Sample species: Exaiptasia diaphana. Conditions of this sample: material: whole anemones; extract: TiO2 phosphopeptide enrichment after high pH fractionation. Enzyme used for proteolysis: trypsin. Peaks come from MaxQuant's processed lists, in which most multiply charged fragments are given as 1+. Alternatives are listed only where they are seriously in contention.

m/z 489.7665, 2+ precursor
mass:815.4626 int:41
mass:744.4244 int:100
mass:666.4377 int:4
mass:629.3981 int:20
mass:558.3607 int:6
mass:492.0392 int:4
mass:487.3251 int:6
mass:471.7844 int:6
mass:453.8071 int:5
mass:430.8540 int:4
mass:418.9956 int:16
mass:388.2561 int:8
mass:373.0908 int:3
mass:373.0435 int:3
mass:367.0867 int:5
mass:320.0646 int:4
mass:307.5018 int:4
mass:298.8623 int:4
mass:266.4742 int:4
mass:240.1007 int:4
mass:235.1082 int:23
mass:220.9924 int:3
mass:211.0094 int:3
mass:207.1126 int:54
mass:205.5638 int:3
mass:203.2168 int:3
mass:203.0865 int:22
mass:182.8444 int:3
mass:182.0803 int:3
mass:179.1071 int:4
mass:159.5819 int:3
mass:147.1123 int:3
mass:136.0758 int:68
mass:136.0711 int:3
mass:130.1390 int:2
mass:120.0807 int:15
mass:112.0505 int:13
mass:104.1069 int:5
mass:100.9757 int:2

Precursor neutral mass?
Multiplying (m/z − 1.00728) by 2 gives a neutral mass of 977.518 Da.

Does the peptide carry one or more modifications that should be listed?
No modifications to list.

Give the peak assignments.
y1 (147.1123) | y4 (388.2561) | y5 (487.3251) | y6 (558.3607) | y7 (629.3981) | y8 (744.4244) | y9 (815.4626) | b2 (235.1082) | a2 (207.1126) | immonium Y (136.0758)

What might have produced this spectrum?
YADAAVAGIK
Match confidence: high
Alternative assignments: n/a

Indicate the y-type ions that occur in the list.
y1, y4, y5, y6, y7, y8 and y9.

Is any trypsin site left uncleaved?
There are none.